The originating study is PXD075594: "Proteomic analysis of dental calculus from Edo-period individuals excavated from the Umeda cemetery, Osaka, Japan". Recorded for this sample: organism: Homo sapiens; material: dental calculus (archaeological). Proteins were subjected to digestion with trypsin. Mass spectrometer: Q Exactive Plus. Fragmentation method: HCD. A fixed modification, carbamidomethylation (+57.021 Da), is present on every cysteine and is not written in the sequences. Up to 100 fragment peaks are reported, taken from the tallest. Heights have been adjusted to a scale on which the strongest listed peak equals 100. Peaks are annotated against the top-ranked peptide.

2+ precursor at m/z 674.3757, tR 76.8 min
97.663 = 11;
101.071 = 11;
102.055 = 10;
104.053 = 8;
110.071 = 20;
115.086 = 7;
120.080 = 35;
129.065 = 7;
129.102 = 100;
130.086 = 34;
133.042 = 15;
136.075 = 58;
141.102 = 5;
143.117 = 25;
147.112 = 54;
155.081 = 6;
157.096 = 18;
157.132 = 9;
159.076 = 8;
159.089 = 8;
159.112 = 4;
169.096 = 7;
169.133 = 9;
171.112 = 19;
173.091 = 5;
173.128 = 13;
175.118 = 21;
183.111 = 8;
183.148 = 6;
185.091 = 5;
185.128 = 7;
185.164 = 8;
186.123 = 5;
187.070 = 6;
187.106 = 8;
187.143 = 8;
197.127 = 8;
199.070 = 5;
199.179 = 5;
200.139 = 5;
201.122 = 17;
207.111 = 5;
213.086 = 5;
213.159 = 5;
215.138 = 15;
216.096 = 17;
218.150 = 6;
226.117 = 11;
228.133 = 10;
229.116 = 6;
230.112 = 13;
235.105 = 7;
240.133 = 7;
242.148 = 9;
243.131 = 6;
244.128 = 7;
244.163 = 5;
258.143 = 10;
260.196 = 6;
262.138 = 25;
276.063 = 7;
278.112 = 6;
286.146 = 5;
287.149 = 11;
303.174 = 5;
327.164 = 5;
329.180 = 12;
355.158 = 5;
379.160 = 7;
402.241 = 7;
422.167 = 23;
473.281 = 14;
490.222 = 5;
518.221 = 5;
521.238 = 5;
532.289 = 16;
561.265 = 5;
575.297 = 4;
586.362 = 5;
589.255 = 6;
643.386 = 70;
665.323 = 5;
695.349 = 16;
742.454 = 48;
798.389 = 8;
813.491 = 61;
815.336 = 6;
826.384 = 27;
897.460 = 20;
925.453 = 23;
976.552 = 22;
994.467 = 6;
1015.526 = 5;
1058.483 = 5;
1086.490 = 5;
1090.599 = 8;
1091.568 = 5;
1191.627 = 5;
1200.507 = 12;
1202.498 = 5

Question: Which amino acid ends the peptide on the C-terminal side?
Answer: Arginine (R)

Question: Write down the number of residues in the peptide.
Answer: Its length is 13 residues.

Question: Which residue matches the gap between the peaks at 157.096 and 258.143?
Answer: The spacing comes out at 101.047. That corresponds to threonine (T), residue mass 101.048.

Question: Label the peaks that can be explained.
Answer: 175.118 = y1, 303.174 = y2, 402.241 = y3, 473.281 = y4, 586.362 = y5, 643.386 = y6, 742.454 = y7, 813.491 = y8, 976.552 = y9, 1090.599 = y10, 157.096 = b2, 258.143 = b3, 286.146 = y2-NH3, 240.133 = b3-H2O, 355.158 = b4-NH3, 518.221 = b5-NH3, 589.255 = b6-NH3, 129.102 = a2, 228.133 = internal-AVG, 242.148 = internal-GLA, 379.160 = internal-TNY, 101.071 = Imm-Q, 136.075 = Imm-Y

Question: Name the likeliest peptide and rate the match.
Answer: GVTNYAVGLAVQR
Confidence: 0.99